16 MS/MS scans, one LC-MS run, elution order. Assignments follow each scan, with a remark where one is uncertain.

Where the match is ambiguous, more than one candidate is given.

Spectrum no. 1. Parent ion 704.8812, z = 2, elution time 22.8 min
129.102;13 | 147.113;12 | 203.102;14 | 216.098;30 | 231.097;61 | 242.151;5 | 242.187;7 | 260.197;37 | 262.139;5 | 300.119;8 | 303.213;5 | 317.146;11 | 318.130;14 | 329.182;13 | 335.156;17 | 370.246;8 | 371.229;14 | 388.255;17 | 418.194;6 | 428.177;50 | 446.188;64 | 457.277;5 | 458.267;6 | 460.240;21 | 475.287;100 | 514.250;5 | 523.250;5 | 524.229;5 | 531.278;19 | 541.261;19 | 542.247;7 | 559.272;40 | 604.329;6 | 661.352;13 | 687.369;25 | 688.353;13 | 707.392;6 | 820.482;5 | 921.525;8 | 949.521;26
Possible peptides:
  RVNISHLEPTDK - 90%
Residues whose order the peaks leave open: R1-H6, P9-T10
Annotation:
| m/z | ion |
|---|---|
| 147.113 | y1 +K |
| 262.139 | y2 +D |
| 460.240 | y4 +PT |
| 707.392 | b6 |
| 820.482 | b7 +L |
| 949.521 | b8 +E |
| 129.102 | y1-H2O |
| 921.525 | a8 |

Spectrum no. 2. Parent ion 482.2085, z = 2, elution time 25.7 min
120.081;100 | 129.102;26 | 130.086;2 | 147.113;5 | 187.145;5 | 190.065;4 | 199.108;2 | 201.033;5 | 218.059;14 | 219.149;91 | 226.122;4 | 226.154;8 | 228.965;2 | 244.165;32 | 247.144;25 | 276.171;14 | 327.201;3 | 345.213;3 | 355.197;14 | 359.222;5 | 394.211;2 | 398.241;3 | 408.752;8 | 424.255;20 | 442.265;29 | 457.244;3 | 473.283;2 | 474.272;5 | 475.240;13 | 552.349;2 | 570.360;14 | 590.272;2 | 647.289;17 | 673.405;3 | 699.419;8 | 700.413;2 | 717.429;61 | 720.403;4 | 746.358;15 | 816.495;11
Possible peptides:
  GC(cam)VGDWGGR - 90%
Residues whose order the peaks leave open: G1-C2, W6-R9
Annotation:
| m/z | ion |
|---|---|
| 475.240 | y4 |
| 590.272 | y5 +D |
| 647.289 | y6 +G |
| 746.358 | y7 +V |
| 218.059 | b2 +GC(cam) |
| 190.065 | a2 |

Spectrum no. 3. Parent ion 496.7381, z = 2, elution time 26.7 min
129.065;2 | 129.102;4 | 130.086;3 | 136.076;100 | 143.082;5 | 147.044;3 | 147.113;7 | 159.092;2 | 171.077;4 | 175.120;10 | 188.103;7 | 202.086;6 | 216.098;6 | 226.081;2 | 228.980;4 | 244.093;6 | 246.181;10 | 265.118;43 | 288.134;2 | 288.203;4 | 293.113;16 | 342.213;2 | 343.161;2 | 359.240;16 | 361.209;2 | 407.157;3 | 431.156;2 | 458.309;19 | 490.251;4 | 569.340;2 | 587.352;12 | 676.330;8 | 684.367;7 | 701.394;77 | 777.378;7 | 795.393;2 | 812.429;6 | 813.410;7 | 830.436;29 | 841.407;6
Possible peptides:
  NTTWEDVK - 90%
Residues whose order the peaks leave open: N1-T2
Annotation:
| m/z | ion |
|---|---|
| 147.113 | y1 +K |
| 246.181 | y2 +V |
| 361.209 | y3 +D |
| 490.251 | y4 +E |
| 676.330 | y5 +W |
| 777.378 | y6 +T |
| 216.098 | b2 +NT |
| 129.102 | y1-H2O |
| 130.086 | y1-NH3 |
| 188.103 | a2 |
| 159.092 | Imm-W |

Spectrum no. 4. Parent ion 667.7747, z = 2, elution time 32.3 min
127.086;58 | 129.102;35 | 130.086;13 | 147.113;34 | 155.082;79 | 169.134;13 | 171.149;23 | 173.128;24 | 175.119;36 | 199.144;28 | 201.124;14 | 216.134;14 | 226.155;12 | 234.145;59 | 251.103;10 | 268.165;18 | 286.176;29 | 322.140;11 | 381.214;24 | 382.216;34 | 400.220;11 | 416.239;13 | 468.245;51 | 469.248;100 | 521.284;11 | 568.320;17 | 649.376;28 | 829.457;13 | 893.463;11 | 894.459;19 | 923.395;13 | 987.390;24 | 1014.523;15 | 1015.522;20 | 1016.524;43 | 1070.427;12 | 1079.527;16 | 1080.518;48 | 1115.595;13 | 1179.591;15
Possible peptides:
  VTM(ox)DDFM(ox)NAMK - 60%
  VTM(ox)DDFMNAM(ox)K - 30%
Annotation for the first candidate:
| m/z | ion |
|---|---|
| 147.113 | y1 +K |
| 987.390 | y8 |
| 201.124 | b2 +VT |
| 129.102 | y1-H2O |
| 130.086 | y1-NH3 |
| 923.395 | y8-CH4SO |
| 1070.427 | y9-CH4SO |
| 173.128 | a2 |

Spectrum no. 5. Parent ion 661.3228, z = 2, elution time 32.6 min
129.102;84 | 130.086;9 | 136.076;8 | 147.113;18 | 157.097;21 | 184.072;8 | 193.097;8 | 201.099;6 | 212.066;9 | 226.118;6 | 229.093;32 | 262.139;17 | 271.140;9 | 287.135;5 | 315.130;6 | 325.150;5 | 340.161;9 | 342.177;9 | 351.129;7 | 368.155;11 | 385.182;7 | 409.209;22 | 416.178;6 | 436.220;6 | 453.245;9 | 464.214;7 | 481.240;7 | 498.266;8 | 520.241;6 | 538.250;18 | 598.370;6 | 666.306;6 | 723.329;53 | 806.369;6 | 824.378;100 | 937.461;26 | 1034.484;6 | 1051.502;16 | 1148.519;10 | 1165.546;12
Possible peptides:
  GVNNLTGQEFDK - 99%
Residues whose order the peaks leave open: G1-V2
Annotation:
| m/z | ion |
|---|---|
| 147.113 | y1 +K |
| 262.139 | y2 +D |
| 409.209 | y3 +F |
| 538.250 | y4 +E |
| 666.306 | y5 +Q |
| 723.329 | y6 +G |
| 824.378 | y7 +T |
| 937.461 | y8 +L |
| 1051.502 | y9 +N |
| 1165.546 | y10 +N |
| 157.097 | b2 +GV |
| 271.140 | b3 +N |
| 385.182 | b4 +N |
| 498.266 | b5 +L |
| 130.086 | y1-NH3 |
| 520.241 | y4-H2O |
| 806.369 | y7-H2O |
| 1034.484 | y9-NH3 |
| 1148.519 | y10-NH3 |
| 368.155 | b4-NH3 |
| 481.240 | b5-NH3 |
| 129.102 | a2 |
| 201.099 | internal-NN-CO |
| 229.093 | internal-NN |
| 287.135 | internal-TGQ |
| 315.130 | internal-GQE |
| 342.177 | internal-NNL |
| 416.178 | internal-TGQE |

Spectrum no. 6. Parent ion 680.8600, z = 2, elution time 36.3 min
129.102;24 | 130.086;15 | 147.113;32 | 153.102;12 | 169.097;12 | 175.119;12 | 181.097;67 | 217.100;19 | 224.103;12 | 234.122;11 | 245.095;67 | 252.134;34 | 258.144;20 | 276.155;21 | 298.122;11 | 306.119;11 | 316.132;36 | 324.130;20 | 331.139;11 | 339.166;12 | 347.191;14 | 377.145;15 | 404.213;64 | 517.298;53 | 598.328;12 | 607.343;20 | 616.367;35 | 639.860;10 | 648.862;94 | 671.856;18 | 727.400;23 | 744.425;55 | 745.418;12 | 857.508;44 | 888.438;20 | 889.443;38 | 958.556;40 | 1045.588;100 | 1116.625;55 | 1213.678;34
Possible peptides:
  M(ox)PASTIQVLGAEK - 99%
Residues whose order the peaks leave open: none
Annotation:
| m/z | ion |
|---|---|
| 147.113 | y1 +K |
| 276.155 | y2 +E |
| 347.191 | y3 +A |
| 404.213 | y4 +G |
| 517.298 | y5 +L |
| 616.367 | y6 +V |
| 744.425 | y7 +Q |
| 857.508 | y8 +I |
| 958.556 | y9 +T |
| 1045.588 | y10 +S |
| 1116.625 | y11 +A |
| 1213.678 | y12 +P |
| 607.343 | y12^2 |
| 245.095 | b2 +M(ox)P |
| 316.132 | b3 +A |
| 129.102 | y1-H2O |
| 130.086 | y1-NH3 |
| 258.144 | y2-H2O |
| 727.400 | y7-NH3 |
| 181.097 | b2-CH4SO |
| 252.134 | b3-CH4SO |
| 298.122 | b3-H2O |
| 339.166 | b4-CH4SO |
| 217.100 | a2 |
| 648.862 | precursor-CH4SO^2 |
| 671.856 | precursor-H2O^2 |
| 169.097 | internal-PA |

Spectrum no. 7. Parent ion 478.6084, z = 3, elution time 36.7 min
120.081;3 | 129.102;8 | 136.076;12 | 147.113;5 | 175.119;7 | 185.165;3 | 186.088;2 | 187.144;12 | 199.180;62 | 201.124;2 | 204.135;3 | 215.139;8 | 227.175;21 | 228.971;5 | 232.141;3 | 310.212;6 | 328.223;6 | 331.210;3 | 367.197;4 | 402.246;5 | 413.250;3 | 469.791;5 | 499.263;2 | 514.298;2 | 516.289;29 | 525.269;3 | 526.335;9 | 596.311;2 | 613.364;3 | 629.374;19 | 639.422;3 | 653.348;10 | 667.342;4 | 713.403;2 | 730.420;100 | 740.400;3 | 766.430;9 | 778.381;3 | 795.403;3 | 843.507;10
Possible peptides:
  KAINVLQAASAYGK - 90%
Residues whose order the peaks leave open: K1-V5, S10-A11
Annotation:
| m/z | ion |
|---|---|
| 147.113 | y1 +K |
| 204.135 | y2 +G |
| 367.197 | y3 +Y |
| 525.269 | y5 +SA |
| 596.311 | y6 +A |
| 667.342 | y7 +A |
| 795.403 | y8 +Q |
| 526.335 | b5 |
| 639.422 | b6 +L |
| 129.102 | y1-H2O |
| 778.381 | y8-NH3 |
| 136.076 | Imm-Y |

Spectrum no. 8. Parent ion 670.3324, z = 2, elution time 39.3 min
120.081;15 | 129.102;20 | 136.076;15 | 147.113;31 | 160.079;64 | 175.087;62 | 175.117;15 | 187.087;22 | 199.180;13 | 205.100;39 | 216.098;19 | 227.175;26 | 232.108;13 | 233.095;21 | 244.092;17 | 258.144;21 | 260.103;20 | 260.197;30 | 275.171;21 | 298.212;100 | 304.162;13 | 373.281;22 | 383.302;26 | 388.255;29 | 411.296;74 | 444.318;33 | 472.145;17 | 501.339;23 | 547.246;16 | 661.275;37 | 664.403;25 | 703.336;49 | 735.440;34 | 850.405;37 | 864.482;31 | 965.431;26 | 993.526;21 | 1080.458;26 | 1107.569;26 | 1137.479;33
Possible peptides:
  MTNEEAYLLQK - 99%
Residues whose order the peaks leave open: M1-T2
Annotation:
| m/z | ion |
|---|---|
| 147.113 | y1 +K |
| 275.171 | y2 +Q |
| 388.255 | y3 +L |
| 501.339 | y4 +L |
| 664.403 | y5 +Y |
| 735.440 | y6 +A |
| 864.482 | y7 +E |
| 993.526 | y8 +E |
| 1107.569 | y9 +N |
| 233.095 | b2 +MT |
| 129.102 | y1-H2O |
| 258.144 | y2-NH3 |
| 205.100 | a2 |
| 136.076 | Imm-Y |

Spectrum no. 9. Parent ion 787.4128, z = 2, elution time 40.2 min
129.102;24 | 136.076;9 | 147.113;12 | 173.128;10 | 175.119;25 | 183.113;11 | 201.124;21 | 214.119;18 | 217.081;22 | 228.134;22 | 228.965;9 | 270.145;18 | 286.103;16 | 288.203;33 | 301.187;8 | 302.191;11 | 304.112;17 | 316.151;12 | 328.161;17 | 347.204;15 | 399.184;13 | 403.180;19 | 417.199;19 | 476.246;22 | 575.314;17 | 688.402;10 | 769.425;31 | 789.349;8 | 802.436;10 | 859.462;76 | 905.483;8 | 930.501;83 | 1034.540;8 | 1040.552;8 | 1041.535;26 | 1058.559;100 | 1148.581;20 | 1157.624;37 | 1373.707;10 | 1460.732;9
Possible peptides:
  ISSEVQAGNLVEATR - 99%
Residues whose order the peaks leave open: S3-E4, A13-T14
Annotation:
| m/z | ion |
|---|---|
| 175.119 | y1 +R |
| 347.204 | y3 +AT |
| 476.246 | y4 +E |
| 575.314 | y5 +V |
| 688.402 | y6 +L |
| 802.436 | y7 +N |
| 859.462 | y8 +G |
| 930.501 | y9 +A |
| 1058.559 | y10 +Q |
| 1157.624 | y11 +V |
| 1373.707 | y13 +SE |
| 1460.732 | y14 +S |
| 201.124 | b2 +IS |
| 417.199 | b4 +SE |
| 1040.552 | y10-H2O |
| 1041.535 | y10-NH3 |
| 183.113 | b2-H2O |
| 270.145 | b3-H2O |
| 399.184 | b4-H2O |
| 173.128 | a2 |
| 217.081 | internal-SE |
| 228.134 | internal-VQ |
| 286.103 | internal-SSE-H2O |
| 304.112 | internal-SSE |
| 316.151 | internal-SEV |
| 403.180 | internal-SSEV |

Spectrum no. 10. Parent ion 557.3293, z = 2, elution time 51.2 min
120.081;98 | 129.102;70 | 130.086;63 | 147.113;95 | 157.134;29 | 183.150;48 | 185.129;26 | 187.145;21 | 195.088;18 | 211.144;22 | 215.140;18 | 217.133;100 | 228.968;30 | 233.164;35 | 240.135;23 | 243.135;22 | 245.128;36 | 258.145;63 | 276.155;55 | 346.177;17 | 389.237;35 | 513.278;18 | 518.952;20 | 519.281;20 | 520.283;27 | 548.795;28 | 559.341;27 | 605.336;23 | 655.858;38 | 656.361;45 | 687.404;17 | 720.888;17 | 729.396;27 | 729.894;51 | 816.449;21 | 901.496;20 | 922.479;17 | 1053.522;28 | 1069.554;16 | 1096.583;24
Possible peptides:
  LAIEALEVAGK - 90%
Residues whose order the peaks leave open: L1-A2, A5-G10
Annotation:
| m/z | ion |
|---|---|
| 147.113 | y1 +K |
| 687.404 | y7 |
| 816.449 | y8 +E |
| 185.129 | b2 +LA |
| 129.102 | y1-H2O |
| 130.086 | y1-NH3 |
| 258.145 | y3-NH3 |
| 243.135 | y5-H2O^2 |
| 157.134 | a2 |

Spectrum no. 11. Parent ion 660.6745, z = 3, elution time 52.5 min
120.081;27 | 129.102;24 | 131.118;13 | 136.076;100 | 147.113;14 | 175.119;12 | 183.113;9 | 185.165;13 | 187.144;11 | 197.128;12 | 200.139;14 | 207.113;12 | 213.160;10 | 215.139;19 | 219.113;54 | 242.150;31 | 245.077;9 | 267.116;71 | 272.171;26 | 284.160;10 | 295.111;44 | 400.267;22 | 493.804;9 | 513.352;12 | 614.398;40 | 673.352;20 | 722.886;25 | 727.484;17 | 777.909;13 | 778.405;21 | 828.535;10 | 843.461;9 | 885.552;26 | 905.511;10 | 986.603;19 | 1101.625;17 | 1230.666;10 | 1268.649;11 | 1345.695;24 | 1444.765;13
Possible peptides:
  YMLQVDEDTGTITIKPR - 99%
Residues whose order the peaks leave open: Y1-M2, L3-Q4
Annotation:
| m/z | ion |
|---|---|
| 175.119 | y1 +R |
| 272.171 | y2 +P |
| 400.267 | y3 +K |
| 513.352 | y4 +I |
| 614.398 | y5 +T |
| 727.484 | y6 +I |
| 828.535 | y7 +T |
| 885.552 | y8 +G |
| 986.603 | y9 +T |
| 493.804 | y9^2 |
| 1101.625 | y10 +D |
| 1230.666 | y11 +E |
| 1345.695 | y12 +D |
| 673.352 | y12^2 |
| 1444.765 | y13 +V |
| 722.886 | y13^2 |
| 843.461 | y15^2 +LQ |
| 295.111 | b2 +YM |
| 777.909 | y14-H2O^2 |
| 778.405 | y14-NH3^2 |
| 267.116 | a2 |
| 187.144 | internal-TI-CO |
| 197.128 | internal-TI-H2O |
| 215.139 | internal-TI |
| 242.150 | internal-LQ |
| 245.077 | internal-DE |
| 136.076 | Imm-Y |

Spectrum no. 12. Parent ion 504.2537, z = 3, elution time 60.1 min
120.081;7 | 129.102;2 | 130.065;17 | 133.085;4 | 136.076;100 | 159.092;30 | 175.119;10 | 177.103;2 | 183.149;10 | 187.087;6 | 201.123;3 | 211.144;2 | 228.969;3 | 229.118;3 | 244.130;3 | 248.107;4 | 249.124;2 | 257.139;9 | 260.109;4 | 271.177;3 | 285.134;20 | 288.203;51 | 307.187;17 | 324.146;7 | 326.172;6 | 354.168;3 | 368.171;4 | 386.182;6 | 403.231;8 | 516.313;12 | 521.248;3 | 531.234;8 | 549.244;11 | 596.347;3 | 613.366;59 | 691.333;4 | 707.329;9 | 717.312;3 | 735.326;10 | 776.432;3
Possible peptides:
  HFTYWYPLDLR - 99%
Residues whose order the peaks leave open: H1-F2
Annotation:
| m/z | ion |
|---|---|
| 175.119 | y1 +R |
| 288.203 | y2 +L |
| 403.231 | y3 +D |
| 516.313 | y4 +L |
| 613.366 | y5 +P |
| 307.187 | y5^2 |
| 776.432 | y6 +Y |
| 285.134 | b2 +HF |
| 386.182 | b3 +T |
| 549.244 | b4 +Y |
| 735.326 | b5 +W |
| 271.177 | y2-NH3 |
| 531.234 | b4-H2O |
| 717.312 | b5-H2O |
| 257.139 | a2 |
| 521.248 | a4 |
| 707.329 | a5 |
| 183.149 | internal-PL-CO |
| 201.123 | internal-LD-CO |
| 211.144 | internal-PL |
| 229.118 | internal-LD |
| 249.124 | internal-FT |
| 326.172 | internal-PLD |
| 120.081 | Imm-F |
| 136.076 | Imm-Y |
| 159.092 | Imm-W |

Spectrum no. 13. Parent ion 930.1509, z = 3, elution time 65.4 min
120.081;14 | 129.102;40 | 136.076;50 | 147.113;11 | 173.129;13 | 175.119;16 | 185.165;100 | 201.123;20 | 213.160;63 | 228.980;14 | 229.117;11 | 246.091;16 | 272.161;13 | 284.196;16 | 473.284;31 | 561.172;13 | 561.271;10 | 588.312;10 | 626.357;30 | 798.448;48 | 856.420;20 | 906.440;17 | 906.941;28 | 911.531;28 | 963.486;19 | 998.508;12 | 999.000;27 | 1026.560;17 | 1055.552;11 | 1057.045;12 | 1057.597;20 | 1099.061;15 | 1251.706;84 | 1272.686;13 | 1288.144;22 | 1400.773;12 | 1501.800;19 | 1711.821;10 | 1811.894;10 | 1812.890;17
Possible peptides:
  SLYAAAVLEGTGVHTINSTDVISVAGDK - 60%
Annotation:
| m/z | ion |
|---|---|
| 147.113 | y1 +K |
| 1057.045 | y21^2 |
| 201.123 | b2 +SL |
| 129.102 | y1-H2O |
| 173.129 | a2 |
| 136.076 | Imm-Y |

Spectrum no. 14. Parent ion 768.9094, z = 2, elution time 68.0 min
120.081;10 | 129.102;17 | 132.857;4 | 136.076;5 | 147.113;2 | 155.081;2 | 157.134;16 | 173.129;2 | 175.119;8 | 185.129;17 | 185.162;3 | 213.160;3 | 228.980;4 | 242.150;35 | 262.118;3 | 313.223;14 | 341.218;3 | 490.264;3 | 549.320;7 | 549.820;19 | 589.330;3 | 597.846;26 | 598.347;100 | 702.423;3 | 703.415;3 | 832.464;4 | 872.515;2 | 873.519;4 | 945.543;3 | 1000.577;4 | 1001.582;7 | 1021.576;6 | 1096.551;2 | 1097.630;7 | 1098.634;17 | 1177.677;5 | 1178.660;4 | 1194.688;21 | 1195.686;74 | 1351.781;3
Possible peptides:
  FNTTQLLQEAMLK - 90%
Residues whose order the peaks leave open: F1-N2, T3-Q5, L7-L12
Annotation:
| m/z | ion |
|---|---|
| 147.113 | y1 +K |
| 832.464 | y7 |
| 945.543 | y8 +L |
| 262.118 | b2 +FN |
| 129.102 | y1-H2O |
| 120.081 | Imm-F |

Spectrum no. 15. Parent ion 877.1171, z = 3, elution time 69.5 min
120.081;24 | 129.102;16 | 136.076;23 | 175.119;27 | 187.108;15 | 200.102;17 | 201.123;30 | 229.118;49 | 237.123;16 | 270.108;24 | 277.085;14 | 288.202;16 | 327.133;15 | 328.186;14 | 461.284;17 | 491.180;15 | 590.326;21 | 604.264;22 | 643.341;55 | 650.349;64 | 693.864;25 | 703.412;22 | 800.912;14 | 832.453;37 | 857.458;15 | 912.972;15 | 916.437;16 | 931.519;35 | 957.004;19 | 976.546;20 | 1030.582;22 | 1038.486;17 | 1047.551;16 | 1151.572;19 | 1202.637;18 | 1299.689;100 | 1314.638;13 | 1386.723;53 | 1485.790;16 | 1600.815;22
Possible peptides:
  IDVEM(ox)LAQIDVSPGDVVEIEGTRK - 99%
Residues whose order the peaks leave open: I1-D2, E4-M5, A7-Q8, G14-D15, G21-K24
Annotation:
| m/z | ion |
|---|---|
| 461.284 | y4 |
| 590.326 | y5 +E |
| 703.412 | y6 +I |
| 832.453 | y7 +E |
| 931.519 | y8 +V |
| 1030.582 | y9 +V |
| 1202.637 | y11 +GD |
| 1299.689 | y12 +P |
| 650.349 | y12^2 |
| 1386.723 | y13 +S |
| 693.864 | y13^2 |
| 1485.790 | y14 +V |
| 1600.815 | y15 +D |
| 800.912 | y15^2 |
| 857.458 | y16^2 +I |
| 957.004 | y18^2 +AQ |
| 1151.572 | y21^2 +EM(ox)L |
| 229.118 | b2 +ID |
| 328.186 | b3 +V |
| 604.264 | b5 +EM(ox) |
| 916.437 | b8 +LAQ |
| 129.102 | y1-H2O |
| 912.972 | y17-NH3^2 |
| 201.123 | a2 |
| 187.108 | internal-VS |
| 200.102 | internal-AQ |
| 270.108 | internal-PGD |
| 277.085 | internal-EM(ox) |
| 491.180 | internal-DVEM(ox) |

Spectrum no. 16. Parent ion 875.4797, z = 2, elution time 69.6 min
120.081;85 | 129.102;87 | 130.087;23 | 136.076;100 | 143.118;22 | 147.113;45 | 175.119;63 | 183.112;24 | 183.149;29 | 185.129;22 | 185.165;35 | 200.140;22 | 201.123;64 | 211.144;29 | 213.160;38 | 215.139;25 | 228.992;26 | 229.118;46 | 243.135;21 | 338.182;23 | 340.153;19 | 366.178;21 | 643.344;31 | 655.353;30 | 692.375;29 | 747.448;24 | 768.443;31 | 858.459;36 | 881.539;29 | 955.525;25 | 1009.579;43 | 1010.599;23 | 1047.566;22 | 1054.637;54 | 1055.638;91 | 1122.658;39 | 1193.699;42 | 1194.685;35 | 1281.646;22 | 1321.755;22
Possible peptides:
  EVEAQALQIIHELTR - 99%
Residues whose order the peaks leave open: E1-V2, E3-A4, Q8-I9, H11-T14
Annotation:
| m/z | ion |
|---|---|
| 175.119 | y1 +R |
| 655.353 | y5 |
| 768.443 | y6 +I |
| 1009.579 | y8 +QI |
| 1122.658 | y9 +L |
| 1193.699 | y10 +A |
| 1321.755 | y11 +Q |
| 229.118 | b2 +EV |
| 340.153 | b3-H2O |
| 201.123 | a2 |

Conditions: Sample conditions: organism: Metallosphaera javensis and Candidatus Micrarchaeota ARM-1; material: whole cells; treatment: co-culture with symbiont ARM-1. Protease: trypsin. Mass spectrometer: Orbitrap Exploris 480. Fragmentation method: HCD.